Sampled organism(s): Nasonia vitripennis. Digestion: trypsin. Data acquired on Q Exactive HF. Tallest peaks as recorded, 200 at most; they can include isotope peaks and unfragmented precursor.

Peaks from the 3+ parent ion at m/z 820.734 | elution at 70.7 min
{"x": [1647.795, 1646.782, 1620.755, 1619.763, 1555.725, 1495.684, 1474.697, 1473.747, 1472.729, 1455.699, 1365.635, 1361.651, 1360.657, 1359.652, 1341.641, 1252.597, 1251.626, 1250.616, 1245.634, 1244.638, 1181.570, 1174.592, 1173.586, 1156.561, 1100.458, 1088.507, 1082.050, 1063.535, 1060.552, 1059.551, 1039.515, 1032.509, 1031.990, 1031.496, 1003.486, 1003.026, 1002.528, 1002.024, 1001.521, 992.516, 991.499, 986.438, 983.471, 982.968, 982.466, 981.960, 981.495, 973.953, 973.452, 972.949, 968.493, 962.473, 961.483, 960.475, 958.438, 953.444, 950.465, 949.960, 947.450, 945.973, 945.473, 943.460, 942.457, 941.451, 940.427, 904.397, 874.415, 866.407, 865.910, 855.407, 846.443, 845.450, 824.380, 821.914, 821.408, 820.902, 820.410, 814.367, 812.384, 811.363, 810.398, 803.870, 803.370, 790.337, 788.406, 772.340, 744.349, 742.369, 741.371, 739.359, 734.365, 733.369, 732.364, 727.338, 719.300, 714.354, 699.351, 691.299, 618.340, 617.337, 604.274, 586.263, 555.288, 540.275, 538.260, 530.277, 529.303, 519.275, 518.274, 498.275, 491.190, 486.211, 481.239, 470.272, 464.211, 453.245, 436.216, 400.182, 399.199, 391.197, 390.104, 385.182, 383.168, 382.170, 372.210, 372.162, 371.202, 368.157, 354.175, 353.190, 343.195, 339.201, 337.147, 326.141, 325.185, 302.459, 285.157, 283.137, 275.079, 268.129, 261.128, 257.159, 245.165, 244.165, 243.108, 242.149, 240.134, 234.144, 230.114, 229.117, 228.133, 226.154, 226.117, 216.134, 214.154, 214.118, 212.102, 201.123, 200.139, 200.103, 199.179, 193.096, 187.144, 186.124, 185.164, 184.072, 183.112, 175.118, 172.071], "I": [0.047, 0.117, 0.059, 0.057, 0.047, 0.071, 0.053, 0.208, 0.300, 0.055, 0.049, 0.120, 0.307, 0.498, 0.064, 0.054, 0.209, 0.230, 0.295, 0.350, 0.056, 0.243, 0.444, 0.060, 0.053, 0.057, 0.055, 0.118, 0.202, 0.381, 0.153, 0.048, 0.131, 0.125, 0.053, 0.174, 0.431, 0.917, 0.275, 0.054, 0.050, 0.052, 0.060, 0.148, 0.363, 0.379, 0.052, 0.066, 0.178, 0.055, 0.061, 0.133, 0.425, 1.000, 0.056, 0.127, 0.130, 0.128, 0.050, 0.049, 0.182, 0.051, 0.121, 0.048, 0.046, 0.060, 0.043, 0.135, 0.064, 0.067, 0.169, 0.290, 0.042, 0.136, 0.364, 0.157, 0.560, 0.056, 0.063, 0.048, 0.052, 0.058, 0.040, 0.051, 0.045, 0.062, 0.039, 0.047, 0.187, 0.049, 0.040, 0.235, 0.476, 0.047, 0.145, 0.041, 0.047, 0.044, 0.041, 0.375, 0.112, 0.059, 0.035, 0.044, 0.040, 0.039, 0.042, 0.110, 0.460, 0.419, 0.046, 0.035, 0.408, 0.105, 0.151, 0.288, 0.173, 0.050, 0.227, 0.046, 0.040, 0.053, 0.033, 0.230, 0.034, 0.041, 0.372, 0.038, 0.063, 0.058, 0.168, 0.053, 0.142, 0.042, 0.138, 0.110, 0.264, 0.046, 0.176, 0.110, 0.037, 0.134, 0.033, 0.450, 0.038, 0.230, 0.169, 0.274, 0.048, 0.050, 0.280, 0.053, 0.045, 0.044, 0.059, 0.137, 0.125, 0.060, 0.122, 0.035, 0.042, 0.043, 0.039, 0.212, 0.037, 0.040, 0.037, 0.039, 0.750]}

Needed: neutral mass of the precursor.
Subtract 1.00728 from the m/z and multiply the result by 3: 2459.180 Da.

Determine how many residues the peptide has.
Length: 23 residues.

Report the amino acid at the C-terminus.
K, lysine.

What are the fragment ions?
b2 at 172.071, int NV-CO at 186.124, int NL-CO at 200.139, int LD-CO at 201.123, int TQ-H2O at 212.102, int NV at 214.118, y2-H2O at 216.134, int NL at 228.133, int LD at 229.117, int TQ at 230.114, y2 at 234.144, a3 at 257.159, int M[+15.9949]L at 261.128, b3-NH3 at 268.129, b3 at 285.157, y3-H2O at 353.190, y3-NH3 at 354.175, y3 at 371.202, y3 isotope at 372.210, b4-NH3 at 382.170, b4 at 399.199, int DANV at 400.182, a5 at 470.272, b5-NH3 at 481.239, b5 at 498.275, y4 at 518.274, y4 isotope at 519.275, y9++ at 530.277, b6-NH3 at 538.260, b6 at 555.288, y5 at 617.337, y5 isotope at 618.340, y6-H2O at 714.354, y6 at 732.364, y6 isotope at 733.369, y14++ at 810.398, b9-NH3 at 824.380, y7 at 845.450, y15-NH3++ at 865.910, y15++ at 874.415, y8-H2O at 942.457, y8-H2O isotope at 943.460, y18-CH4SO++ at 949.960, y18-CH4SO++ isotope at 950.465, y17++ at 953.444, y8 at 960.475, y8 isotope at 961.483, y18-H2O++ at 972.949, y18-NH3++ at 973.452, y18-NH3++ isotope at 973.953, y18++ at 981.960, y18++ isotope at 982.466, y18++ 2nd isotope at 982.968, y18++ 3rd isotope at 983.471, y19++ at 1031.496, y19++ isotope at 1031.990, y9 at 1059.551, y9 isotope at 1060.552, y20++ at 1088.507, y10-NH3 at 1156.561, y10 at 1173.586, y10 isotope at 1174.592, y11 at 1244.638, y11 isotope at 1245.634, y12-H2O at 1341.641, y12 at 1359.652, y12 isotope at 1360.657, y12 2nd isotope at 1361.651, y13-NH3 at 1455.699, y13 at 1472.729, y14 at 1619.763, y14 isotope at 1620.755

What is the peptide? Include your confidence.
1. GNLNVGGTQM[+15.9949]LDANVDIDVFHSK: 99%

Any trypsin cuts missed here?
There are none.

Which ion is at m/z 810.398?
m/z 810.398 corresponds to y14++, i.e. the last 14 residues (MLDANVDIDVFHSK), charge 2+.